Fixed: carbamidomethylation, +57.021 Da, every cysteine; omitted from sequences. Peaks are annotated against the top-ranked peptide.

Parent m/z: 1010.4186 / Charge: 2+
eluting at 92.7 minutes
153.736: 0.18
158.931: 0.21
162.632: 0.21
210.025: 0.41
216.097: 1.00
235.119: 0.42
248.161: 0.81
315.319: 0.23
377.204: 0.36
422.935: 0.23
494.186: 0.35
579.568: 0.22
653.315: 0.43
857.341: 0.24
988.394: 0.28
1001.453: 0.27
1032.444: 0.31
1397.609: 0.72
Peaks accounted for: 216.097 -> b2, 235.119 -> int. PH, 248.161 -> y2, 377.204 -> y3, 494.186 -> b4, 653.315 -> y5, 857.341 -> b7, 988.394 -> b8, 1032.444 -> y8, 1397.609 -> y11
Best match: TNYDEPHMYTDFEETK
Match probability: 0.99
Competing matches: none
Mods: none | Elemental formula: C88H122N20O33S | Theoretical neutral mass: 2018.8204 Da | Error: +1.1 ppm | Explained intensity: 71% | Bond coverage: 8 of 15 | From protein: Uncharacterized protein (LtaPh_2824300, A0A640KLN4) | Location: 148-163 | Protein's organism: Leishmania tarentolae | Measured neutral mass: 2018.823 Da | Residues whose order the peaks leave open: T1-N2, Y3-D4, P6-H7, Y9-D11, F12-E13, T15-K16

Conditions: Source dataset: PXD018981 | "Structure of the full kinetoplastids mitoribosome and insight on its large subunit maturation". The study covers Leishmania tarentolae and Trypanosoma cruzi cruzi. The protein sample was treated with trypsin for digestion. The measurements were made on Q Exactive.